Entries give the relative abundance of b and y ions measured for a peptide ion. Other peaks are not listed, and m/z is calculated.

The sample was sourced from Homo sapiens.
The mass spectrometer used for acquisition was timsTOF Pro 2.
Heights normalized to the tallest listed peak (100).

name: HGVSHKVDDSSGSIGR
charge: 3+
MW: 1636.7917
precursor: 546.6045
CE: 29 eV
mass/charge | Relative intensity | assignment
323.675 | 57 | b6++
373.209 | 63 | b7++
381.188 | 100 | b4+
430.722 | 48 | b8++
488.236 | 51 | b9++
489.278 | 11 | y5+
518.247 | 42 | b5+
531.752 | 64 | b10++
560.783 | 22 | y11++
576.310 | 66 | y6+
646.342 | 10 | b6+
663.342 | 91 | y7+
672.829 | 55 | y13++
750.874 | 37 | y15++
778.369 | 62 | y8+
893.396 | 46 | y9+
992.464 | 34 | y10+
END

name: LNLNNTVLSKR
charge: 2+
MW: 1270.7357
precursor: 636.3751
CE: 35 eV
mass/charge | Relative intensity | assignment
341.218 | 17 | b3+
390.246 | 59 | y3+
455.261 | 15 | b4+
503.330 | 52 | y4+
602.398 | 100 | y5+
703.446 | 85 | y6+
817.489 | 51 | y7+
882.504 | 28 | b8+
931.532 | 54 | y8+
1044.616 | 56 | y9+
1158.659 | 87 | y10+
END

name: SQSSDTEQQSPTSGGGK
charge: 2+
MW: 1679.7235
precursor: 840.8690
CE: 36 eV
mass/charge | Relative intensity | assignment
261.156 | 8 | y3+
303.130 | 19 | b3+
318.177 | 46 | y4+
390.162 | 9 | b4+
405.209 | 70 | y5+
505.189 | 54 | b5+
506.257 | 19 | y6+
603.310 | 100 | y7+
606.237 | 35 | b6+
690.342 | 64 | y8+
735.279 | 19 | b7+
818.400 | 39 | y9+
863.338 | 43 | b8+
946.459 | 17 | y10+
991.396 | 19 | b9+
1075.501 | 83 | y11+
1078.428 | 9 | b10+
1176.549 | 33 | y12+
1276.529 | 33 | b12+
1291.576 | 36 | y13+
1363.561 | 17 | b13+
1378.608 | 18 | y14+
1420.582 | 9 | b14+
1465.640 | 45 | y15+
1534.625 | 10 | b16+
END

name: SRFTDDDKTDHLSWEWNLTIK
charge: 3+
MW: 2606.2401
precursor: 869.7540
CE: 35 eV
mass/charge | Relative intensity | assignment
533.744 | 97 | b9++
588.372 | 13 | y5+
591.257 | 29 | b10++
607.283 | 57 | b5+
659.787 | 52 | b11++
713.878 | 15 | y11++
716.329 | 49 | b12++
722.310 | 11 | b6+
759.845 | 11 | b13++
774.451 | 12 | y6+
837.337 | 27 | b7+
852.884 | 15 | b14++
903.493 | 31 | y7+
943.476 | 27 | y15++
1000.989 | 49 | y16++
1010.445 | 100 | b16++
1067.467 | 11 | b17++
1174.533 | 11 | b19++
1176.605 | 35 | y9+
1181.507 | 11 | b10+
1289.689 | 28 | y10+
END

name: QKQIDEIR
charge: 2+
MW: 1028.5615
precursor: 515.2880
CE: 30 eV
mass/charge | Relative intensity | assignment
288.203 | 30 | y2+
385.219 | 63 | b3+
417.246 | 22 | y3+
498.303 | 100 | b4+
532.273 | 15 | y4+
613.330 | 12 | b5+
645.357 | 65 | y5+
855.457 | 12 | b7+
END

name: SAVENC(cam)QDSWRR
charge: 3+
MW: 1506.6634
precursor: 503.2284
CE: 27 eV
mass/charge | Relative intensity | assignment
360.183 | 32 | y5++
424.212 | 45 | y6++
504.227 | 27 | y7++
561.249 | 25 | y8++
604.331 | 35 | y4+
625.770 | 100 | y9++
661.261 | 13 | b6+
675.304 | 83 | y10++
710.823 | 28 | y11++
719.358 | 12 | y5+
END

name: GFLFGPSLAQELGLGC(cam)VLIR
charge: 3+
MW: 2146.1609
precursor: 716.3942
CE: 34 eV
mass/charge | Relative intensity | assignment
205.097 | 9 | b2+
288.203 | 16 | y2+
318.181 | 41 | b3+
330.697 | 2 | y5++
401.287 | 43 | y3+
415.749 | 9 | y7++
444.260 | 4 | y8++
465.250 | 8 | b4+
500.355 | 18 | y4+
500.802 | 13 | y9++
522.271 | 13 | b5+
565.324 | 10 | y10++
619.324 | 7 | b6+
629.353 | 8 | y11++
660.386 | 64 | y5+
664.871 | 4 | y12++
706.356 | 11 | b7+
717.408 | 100 | y6+
721.413 | 9 | y13++
813.456 | 16 | y15++
819.440 | 2 | b8+
830.492 | 20 | y7+
841.967 | 12 | y16++
887.513 | 86 | y8+
890.477 | 4 | b9+
915.501 | 9 | y17++
1000.597 | 26 | y9+
1018.536 | 11 | b10+
1129.640 | 16 | y10+
1147.578 | 7 | b11+
1257.698 | 8 | y11+
1260.662 | 4 | b12+
1317.684 | 6 | b13+
1328.735 | 11 | y12+
1430.768 | 4 | b14+
1441.820 | 2 | y13+
1487.789 | 2 | b15+
1528.852 | 6 | y14+
1625.904 | 3 | y15+
END